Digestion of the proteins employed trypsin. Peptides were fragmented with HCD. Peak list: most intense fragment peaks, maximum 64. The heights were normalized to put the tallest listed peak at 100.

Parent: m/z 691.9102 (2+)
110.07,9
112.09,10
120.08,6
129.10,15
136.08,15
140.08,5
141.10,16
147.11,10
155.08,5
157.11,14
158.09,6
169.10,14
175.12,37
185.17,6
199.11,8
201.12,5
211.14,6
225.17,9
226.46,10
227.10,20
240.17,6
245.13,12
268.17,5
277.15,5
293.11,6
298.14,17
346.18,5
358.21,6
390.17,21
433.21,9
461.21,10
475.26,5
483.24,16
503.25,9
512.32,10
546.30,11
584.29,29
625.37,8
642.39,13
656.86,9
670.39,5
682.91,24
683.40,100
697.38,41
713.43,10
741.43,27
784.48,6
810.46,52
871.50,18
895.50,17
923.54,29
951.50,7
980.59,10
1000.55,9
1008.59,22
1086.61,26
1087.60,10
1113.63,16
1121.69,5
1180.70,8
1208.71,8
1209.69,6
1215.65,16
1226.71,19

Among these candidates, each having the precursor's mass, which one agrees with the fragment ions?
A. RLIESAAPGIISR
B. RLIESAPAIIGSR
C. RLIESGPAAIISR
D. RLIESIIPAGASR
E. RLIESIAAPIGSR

A, that is, RLIESAAPGIISR. Matched ions (b and y): 15 for A, 11 for B, 11 for C, 9 for D and 9 for E.

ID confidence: 99%
Peak assignments:
112.09  R-NH3 immonium
141.10  internal AP-CO
155.08  internal PG
157.11  y1-H2O+
158.09  y1-NH3+
169.10  internal AP
175.12  y1+
201.12  internal IS
245.13  y2-NH3+
268.17  internal PGI
358.21  y3-NH3+
512.32  b4+
625.37  y6-NH3+
642.39  y6+
670.39  b6+
682.91  parent-H2O++
683.40  parent-NH3++
713.43  y7+
741.43  b7+
784.48  y8+
871.50  y9+
895.50  b9+
1000.55  y10+
1008.59  b10+
1113.63  y11+
1121.69  b11+
1208.71  b12+
1209.69  y12-NH3+
1226.71  y12+